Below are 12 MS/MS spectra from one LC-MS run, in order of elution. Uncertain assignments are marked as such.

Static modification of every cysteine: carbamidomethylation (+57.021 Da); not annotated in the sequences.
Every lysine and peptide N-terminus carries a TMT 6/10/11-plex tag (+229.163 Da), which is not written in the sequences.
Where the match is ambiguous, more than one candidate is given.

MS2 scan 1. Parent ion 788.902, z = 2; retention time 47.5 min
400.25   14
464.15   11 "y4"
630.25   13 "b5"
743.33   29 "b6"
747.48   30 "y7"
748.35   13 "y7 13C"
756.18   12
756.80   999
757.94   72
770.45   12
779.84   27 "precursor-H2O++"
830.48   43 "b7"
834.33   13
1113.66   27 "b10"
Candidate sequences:
1) AGGSQLSPGEAM[Oxidation]AR (confidence 90%)

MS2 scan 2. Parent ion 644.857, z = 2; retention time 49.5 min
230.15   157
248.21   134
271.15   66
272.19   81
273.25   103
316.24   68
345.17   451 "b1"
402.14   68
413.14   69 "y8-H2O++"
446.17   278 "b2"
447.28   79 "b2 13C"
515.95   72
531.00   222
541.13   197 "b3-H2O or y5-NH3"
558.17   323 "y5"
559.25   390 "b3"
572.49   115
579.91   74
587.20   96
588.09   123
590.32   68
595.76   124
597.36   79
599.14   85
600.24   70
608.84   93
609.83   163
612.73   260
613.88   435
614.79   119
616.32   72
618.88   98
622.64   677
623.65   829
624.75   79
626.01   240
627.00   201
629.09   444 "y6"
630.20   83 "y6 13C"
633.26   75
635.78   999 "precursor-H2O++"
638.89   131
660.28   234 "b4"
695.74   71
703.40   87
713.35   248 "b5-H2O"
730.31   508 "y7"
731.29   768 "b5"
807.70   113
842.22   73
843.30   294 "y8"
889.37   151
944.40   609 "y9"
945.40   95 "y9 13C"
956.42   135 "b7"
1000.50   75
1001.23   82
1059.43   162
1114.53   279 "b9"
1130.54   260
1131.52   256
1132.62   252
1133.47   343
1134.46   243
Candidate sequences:
1) DTITAPQGTR (confidence 98%)

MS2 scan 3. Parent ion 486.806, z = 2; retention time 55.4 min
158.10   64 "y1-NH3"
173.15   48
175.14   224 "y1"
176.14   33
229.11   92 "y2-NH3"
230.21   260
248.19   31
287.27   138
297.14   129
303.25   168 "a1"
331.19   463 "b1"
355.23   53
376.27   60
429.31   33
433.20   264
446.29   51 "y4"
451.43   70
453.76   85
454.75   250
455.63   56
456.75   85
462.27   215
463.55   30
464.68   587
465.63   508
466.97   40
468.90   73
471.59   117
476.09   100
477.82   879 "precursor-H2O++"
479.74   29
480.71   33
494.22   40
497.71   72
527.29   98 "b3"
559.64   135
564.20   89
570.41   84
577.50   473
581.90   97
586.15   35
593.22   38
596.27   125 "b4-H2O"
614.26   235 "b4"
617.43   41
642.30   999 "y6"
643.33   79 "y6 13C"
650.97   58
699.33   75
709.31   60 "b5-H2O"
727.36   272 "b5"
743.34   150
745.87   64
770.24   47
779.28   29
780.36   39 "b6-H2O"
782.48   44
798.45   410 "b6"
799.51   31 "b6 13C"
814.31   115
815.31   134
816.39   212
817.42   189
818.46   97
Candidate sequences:
1) TPVSIAR (confidence 55%)

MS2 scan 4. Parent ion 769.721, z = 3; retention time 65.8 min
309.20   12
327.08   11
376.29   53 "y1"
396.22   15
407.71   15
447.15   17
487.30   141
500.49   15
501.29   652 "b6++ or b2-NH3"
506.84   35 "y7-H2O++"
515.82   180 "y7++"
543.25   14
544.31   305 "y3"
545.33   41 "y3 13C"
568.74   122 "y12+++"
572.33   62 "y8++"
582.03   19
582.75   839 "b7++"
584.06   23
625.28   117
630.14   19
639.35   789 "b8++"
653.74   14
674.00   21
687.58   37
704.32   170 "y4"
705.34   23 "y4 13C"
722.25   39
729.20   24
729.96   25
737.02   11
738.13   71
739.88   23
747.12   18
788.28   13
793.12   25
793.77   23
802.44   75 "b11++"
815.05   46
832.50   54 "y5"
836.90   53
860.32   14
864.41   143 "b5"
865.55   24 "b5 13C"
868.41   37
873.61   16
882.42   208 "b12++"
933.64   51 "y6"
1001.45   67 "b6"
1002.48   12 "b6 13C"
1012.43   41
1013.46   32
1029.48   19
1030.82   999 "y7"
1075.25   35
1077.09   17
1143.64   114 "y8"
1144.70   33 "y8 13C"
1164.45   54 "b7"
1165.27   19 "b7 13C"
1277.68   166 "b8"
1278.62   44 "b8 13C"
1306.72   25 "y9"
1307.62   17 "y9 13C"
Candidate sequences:
1) CQSCVHYLPTQCPAK (confidence 99%)

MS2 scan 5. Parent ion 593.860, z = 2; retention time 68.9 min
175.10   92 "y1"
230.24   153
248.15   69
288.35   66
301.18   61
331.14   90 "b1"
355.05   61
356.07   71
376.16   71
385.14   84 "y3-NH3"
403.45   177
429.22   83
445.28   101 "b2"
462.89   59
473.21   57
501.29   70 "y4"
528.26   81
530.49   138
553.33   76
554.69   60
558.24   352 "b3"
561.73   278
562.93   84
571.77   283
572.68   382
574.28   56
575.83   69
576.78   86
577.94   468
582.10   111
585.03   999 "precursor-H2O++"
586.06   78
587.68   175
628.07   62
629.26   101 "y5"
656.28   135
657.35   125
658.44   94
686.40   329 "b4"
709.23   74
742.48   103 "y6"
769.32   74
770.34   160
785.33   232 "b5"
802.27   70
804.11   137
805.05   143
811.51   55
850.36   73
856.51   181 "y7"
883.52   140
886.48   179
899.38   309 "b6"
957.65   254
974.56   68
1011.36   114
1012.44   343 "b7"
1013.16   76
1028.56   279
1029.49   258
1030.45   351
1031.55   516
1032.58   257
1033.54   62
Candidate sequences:
1) TNLQVNIR (confidence 95%)

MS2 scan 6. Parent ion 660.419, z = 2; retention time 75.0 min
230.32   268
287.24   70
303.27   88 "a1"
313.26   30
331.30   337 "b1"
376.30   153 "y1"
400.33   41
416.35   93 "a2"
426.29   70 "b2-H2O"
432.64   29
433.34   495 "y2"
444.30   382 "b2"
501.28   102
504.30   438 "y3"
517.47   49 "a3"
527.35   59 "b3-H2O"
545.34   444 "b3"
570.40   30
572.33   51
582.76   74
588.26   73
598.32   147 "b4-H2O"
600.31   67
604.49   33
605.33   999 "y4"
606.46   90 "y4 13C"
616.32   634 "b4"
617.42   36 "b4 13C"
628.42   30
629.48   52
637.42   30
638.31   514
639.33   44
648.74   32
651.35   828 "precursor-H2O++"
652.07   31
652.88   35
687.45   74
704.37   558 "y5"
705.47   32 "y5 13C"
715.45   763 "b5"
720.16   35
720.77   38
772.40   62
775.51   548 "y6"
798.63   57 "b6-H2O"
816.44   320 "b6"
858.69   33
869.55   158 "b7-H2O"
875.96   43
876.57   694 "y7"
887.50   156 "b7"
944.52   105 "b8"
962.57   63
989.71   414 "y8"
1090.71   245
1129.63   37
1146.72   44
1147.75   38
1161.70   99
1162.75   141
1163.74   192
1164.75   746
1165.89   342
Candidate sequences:
1) TLTAVTAGK (confidence 99%)

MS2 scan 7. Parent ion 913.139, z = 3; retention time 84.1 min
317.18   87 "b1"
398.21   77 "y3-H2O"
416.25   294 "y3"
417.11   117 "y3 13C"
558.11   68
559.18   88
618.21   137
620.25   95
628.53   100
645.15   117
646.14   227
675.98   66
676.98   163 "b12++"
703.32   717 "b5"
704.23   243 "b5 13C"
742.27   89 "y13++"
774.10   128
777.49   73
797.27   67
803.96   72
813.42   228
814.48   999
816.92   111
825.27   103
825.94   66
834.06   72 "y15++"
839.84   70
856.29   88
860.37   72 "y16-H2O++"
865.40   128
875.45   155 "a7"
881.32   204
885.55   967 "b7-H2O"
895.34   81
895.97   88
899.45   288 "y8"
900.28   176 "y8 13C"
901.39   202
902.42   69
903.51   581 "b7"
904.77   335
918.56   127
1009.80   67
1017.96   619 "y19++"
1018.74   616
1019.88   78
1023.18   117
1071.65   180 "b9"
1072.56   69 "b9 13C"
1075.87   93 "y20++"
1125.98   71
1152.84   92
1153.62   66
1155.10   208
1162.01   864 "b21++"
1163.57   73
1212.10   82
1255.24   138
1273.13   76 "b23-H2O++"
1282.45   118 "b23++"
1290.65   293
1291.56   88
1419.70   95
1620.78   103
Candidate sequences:
1) SLSADAEPAPSPENSRPSALDQLR (confidence 90%)

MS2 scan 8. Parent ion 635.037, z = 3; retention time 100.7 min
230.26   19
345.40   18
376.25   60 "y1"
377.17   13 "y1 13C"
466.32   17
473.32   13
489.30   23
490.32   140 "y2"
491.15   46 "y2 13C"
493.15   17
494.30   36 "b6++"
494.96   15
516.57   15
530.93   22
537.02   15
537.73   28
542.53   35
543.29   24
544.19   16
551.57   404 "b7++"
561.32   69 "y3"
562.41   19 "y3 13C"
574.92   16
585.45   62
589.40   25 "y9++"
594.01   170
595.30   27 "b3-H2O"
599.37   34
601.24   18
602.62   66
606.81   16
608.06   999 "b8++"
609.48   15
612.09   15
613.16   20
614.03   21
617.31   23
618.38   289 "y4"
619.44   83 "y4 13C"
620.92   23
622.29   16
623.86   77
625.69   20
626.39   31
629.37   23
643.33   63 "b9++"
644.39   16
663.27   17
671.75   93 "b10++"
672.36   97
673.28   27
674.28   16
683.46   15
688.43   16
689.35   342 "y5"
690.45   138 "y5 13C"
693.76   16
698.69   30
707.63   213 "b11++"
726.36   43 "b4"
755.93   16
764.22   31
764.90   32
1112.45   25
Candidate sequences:
1) VHFIFNNIAGANK (confidence 99%)

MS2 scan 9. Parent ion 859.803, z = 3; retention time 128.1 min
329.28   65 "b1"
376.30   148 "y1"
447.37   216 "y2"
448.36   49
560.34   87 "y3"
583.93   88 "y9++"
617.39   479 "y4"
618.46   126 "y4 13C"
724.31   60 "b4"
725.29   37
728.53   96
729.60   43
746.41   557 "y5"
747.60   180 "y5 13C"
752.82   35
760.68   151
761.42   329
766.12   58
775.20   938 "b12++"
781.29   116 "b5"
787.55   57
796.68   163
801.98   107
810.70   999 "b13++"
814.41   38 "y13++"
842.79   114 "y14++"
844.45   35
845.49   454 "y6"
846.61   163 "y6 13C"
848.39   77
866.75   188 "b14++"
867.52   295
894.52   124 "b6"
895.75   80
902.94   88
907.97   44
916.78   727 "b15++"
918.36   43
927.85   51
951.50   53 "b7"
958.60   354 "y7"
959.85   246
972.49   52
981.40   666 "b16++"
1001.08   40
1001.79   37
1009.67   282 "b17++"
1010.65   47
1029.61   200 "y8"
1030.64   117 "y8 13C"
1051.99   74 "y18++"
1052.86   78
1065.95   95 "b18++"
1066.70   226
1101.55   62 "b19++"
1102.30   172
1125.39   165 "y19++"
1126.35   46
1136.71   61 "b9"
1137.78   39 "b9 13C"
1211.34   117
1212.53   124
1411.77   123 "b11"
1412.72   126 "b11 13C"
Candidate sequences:
1) VFTFGIGGQCDHALVEGLAK (confidence 99%)

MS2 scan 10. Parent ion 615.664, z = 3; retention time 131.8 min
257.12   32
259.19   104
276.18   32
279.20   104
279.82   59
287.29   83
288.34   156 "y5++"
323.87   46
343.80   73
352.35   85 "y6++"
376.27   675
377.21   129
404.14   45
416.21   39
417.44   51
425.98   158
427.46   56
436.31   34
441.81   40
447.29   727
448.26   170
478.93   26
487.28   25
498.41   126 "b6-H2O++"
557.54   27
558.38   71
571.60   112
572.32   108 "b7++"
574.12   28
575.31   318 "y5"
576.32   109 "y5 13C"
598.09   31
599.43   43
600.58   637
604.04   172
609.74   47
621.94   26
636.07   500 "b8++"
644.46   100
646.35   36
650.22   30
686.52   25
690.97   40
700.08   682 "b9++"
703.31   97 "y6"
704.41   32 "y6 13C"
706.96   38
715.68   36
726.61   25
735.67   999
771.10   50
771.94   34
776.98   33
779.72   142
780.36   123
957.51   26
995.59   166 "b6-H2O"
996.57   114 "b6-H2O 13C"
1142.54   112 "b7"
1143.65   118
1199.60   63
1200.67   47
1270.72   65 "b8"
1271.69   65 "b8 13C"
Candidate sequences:
1) ETQRLREQEAAER (confidence 55%)

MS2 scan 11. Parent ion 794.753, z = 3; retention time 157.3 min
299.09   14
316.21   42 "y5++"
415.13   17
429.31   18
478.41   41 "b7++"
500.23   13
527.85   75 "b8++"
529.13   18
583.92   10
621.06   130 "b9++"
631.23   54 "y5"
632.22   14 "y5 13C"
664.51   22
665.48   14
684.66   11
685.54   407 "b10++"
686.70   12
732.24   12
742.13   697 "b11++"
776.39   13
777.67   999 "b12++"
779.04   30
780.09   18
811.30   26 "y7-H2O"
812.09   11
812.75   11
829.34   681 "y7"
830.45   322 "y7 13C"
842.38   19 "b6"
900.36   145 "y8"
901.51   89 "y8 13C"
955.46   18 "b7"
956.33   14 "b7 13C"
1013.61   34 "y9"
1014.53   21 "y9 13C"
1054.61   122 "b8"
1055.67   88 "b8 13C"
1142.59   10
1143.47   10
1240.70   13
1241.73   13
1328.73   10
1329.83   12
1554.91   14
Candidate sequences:
1) LADPTDLVWELAPTPEETR (confidence 99%)

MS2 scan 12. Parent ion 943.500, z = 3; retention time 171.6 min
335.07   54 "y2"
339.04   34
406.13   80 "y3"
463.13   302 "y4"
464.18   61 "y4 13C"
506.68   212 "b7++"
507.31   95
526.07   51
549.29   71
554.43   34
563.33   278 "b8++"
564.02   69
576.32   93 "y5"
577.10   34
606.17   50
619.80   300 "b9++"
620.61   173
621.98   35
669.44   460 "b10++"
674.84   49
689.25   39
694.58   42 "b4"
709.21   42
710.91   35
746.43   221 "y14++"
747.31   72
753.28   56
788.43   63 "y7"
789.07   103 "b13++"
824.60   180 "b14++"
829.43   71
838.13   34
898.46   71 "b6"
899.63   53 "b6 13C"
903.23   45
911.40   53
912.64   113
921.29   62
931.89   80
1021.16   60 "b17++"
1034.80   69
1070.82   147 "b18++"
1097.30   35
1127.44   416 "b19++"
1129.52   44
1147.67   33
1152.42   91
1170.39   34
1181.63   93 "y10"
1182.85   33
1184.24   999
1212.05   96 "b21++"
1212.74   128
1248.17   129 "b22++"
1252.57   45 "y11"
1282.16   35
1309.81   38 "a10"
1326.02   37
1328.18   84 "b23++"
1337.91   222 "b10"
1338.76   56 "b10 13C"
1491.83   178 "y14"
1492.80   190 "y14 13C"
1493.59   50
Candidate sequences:
1) DHIVM[Oxidation]GNIIVPAAAFMDVLLGACR (confidence 99%)

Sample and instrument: The sample was obtained from Paratrimastix pyriformis. Experimental condition: material: cells; tmt channels: differential centrifugation subcellular fractions (LOPIT). The proteins had been digested by trypsin. Acquisition details: instrument Orbitrap Fusion, fragmentation CID. MS2 resolution: low (0.5 m/z tolerance).